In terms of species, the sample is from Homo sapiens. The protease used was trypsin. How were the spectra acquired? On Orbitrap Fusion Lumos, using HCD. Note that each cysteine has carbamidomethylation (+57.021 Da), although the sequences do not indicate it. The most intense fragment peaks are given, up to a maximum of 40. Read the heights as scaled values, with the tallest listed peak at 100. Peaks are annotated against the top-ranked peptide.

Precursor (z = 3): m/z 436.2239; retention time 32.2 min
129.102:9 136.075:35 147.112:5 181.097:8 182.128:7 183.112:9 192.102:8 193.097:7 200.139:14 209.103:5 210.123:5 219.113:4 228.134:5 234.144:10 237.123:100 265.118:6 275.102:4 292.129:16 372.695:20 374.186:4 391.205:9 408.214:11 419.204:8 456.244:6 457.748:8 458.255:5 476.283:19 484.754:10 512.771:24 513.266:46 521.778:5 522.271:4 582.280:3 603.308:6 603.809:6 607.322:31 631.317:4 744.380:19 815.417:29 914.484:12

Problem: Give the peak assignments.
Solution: 147.112 = y1 +K, 234.144 = y2 +S, 476.283 = y3 +K(+114.04), 607.322 = y4 +M, 744.380 = y5 +H, 372.695 = y5^2, 815.417 = y6 +A, 408.214 = y6^2, 914.484 = y7 +V, 457.748 = y7^2, 521.778 = y8^2 +Q, 603.308 = y9^2 +Y, 265.118 = b2 +TY, 129.102 = y1-H2O, 512.771 = y8-H2O^2, 513.266 = y8-NH3^2, 237.123 = a2, 200.139 = internal-QV-CO, 209.103 = internal-AH, 228.134 = internal-QV, 292.129 = internal-YQ, 374.186 = internal-MK(+114.04), 582.280 = internal-AHMK(+114.04), 136.075 = imm Y, 603.809 = y9^2 isotope

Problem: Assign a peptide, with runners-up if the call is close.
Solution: TYQVAHMK(+114.04)SK
Certainty: 99%
Alternatives: -

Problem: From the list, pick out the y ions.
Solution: y1, y2, y3, y4, y5, y6, y7, y8 and y9.

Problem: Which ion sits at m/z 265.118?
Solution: m/z 265.118 is b2: the first 2 residues (TY), charge 1+.